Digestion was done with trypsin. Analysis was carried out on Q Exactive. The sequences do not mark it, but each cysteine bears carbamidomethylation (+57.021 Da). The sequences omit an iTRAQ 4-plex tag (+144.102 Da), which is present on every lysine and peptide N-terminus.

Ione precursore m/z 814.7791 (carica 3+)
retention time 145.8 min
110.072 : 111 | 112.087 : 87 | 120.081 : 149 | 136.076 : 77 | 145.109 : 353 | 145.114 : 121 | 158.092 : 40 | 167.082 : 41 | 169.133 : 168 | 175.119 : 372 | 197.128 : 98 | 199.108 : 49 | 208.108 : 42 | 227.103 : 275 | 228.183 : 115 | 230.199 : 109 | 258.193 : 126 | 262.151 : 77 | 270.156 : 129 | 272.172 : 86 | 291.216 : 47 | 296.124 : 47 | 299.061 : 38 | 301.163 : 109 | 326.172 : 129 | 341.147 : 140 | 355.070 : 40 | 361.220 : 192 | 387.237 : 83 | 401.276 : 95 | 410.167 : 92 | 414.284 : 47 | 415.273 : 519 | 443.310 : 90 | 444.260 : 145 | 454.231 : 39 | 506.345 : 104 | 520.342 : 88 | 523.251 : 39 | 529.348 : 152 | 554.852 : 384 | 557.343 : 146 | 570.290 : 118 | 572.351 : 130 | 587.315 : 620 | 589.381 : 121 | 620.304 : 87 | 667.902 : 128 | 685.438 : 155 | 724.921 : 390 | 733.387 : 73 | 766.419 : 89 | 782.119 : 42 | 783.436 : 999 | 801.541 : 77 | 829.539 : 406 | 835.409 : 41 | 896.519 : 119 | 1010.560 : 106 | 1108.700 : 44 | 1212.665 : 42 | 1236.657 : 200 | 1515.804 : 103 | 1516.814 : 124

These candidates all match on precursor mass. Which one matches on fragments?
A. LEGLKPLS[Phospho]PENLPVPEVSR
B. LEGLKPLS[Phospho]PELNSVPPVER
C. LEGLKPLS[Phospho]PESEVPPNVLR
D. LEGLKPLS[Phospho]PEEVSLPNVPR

Choice A, LEGLKPLS[Phospho]PENLPVPEVSR. Match counts for b and y ions: 15 for A, 11 for B, 10 for C and 11 for D.

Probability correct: 0.99
Fragment ions:
y1 175.119
y2 262.151
y3 361.220
y5 587.315
y7 783.436
y8 896.519
y9 1010.560
y11 1236.657
b1 258.193
b2 387.237
b3 444.260
b4 557.343
b5 829.539
b5(2+) 415.273
b7(2+) 520.342
y1-NH3 158.092
y5-NH3 570.290
y14-H3PO4 1515.804
b8-H3PO4 1108.700
b8-H3PO4(2+) 554.852
b10-H3PO4(2+) 667.902
b11-H3PO4(2+) 724.921
a1 230.199
a4 529.348
a5 801.541
p-H3PO4(3+) 782.119
internal PV-CO 169.133
internal PV 197.128
internal PE-CO 199.108
internal PE 227.103
internal VPE 326.172
internal PEN 341.147
internal GLK 443.310
internal PENL 454.231
internal EGLK 572.351
imm R-NH3 112.087
intact tag 145.109
y14-H3PO4 iso1 1516.814